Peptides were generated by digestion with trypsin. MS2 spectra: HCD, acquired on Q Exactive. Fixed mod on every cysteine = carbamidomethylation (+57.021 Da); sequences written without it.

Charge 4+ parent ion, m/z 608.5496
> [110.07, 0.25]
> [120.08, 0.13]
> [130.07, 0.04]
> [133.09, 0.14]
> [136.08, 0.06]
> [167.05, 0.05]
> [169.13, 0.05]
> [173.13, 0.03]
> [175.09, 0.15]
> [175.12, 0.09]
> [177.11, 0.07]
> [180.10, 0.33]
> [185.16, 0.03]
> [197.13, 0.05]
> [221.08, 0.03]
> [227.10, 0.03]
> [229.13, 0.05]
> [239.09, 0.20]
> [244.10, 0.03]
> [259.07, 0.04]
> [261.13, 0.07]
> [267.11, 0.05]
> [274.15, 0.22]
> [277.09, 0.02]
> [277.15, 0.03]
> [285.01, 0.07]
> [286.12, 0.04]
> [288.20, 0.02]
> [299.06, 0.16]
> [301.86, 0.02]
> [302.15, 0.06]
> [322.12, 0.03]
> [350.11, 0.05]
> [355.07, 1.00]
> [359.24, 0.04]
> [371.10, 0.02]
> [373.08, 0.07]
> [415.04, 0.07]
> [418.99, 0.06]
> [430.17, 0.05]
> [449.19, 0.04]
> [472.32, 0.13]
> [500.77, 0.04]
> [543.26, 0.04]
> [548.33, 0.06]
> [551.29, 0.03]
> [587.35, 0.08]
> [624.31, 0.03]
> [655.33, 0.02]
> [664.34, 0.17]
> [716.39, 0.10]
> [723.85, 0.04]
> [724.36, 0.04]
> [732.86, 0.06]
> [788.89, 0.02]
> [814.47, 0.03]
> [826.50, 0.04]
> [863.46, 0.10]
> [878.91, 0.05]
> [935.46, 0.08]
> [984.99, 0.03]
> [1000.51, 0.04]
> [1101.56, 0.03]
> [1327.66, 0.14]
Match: IM[+15.9949]W[+15.9949]VLYEHPETHFEDLALR (fairly high, 90%)
Modifications: oxidation on M2 and oxidation on W3; Molecular formula: C112H163N27O32S; Monoisotopic mass: 2430.1678 Da; Backbone bonds with an ion: 15 of 18; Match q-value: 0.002; Observed mass: 2430.169 Da; Stretches of unproven order: I1-M2, Y6-E7, P9-E10
Assignments: {"110.07": "immonium H", "120.08": "immonium F", "136.08": "immonium Y", "175.12": "y1", "197.13": "b2-CH4SO", "261.13": "b2", "288.20": "y2", "359.24": "y3", "430.17": "YEH internal", "449.19": "M[+15.9949]W[+15.9949]V internal", "472.32": "y4", "500.77": "y8²⁺", "543.26": "LYEH internal", "551.29": "y9²⁺", "587.35": "y5", "655.33": "y11-H2O²⁺", "664.34": "y11²⁺", "716.39": "y6", "723.85": "y12-H2O²⁺", "724.36": "y17³⁺", "732.86": "y12²⁺", "788.89": "y13-NH3²⁺", "863.46": "y7", "878.91": "y14²⁺", "935.46": "y15²⁺", "984.99": "y16²⁺", "1000.51": "y8", "1101.56": "y9", "1327.66": "y11"}